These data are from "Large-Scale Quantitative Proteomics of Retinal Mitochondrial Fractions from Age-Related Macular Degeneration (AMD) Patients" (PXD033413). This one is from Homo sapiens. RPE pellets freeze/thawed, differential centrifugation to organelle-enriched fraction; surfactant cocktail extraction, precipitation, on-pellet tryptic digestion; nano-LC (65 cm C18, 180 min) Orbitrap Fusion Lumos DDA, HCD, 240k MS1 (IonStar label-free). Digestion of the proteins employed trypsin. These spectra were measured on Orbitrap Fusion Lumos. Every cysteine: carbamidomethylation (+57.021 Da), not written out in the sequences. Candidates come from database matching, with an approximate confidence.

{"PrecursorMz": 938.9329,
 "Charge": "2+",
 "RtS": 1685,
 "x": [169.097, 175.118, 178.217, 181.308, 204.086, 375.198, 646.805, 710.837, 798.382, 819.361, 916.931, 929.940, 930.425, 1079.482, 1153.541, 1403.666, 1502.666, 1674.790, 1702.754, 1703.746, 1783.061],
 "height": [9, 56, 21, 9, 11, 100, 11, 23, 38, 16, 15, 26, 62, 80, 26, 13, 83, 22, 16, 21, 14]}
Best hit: VGNGEQGRPYPMTDAER (confidence 0.90)
Chemical formula: C77H121N25O28S
Theoretical neutral mass: 1875.8534 Da
Backbone bonds with an ion: 6 of 16
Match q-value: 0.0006
Protein match: Polypeptide N-acetylgalactosaminyltransferase 10 (GALNT10, Q86SR1)
Residues whose order the peaks leave open: V1-E5, G7-R8, P9-Y10, P11-D14, A15-E16
Assignments: y1 (175.118), y3 (375.198), y7 (819.361), y9 (1079.482), y11^2 (646.805), y12^2 (710.837), b8 (798.382), b14 (1502.666), b16 (1702.754), y15-NH3 (1703.746), prec-NH3^2 (930.425)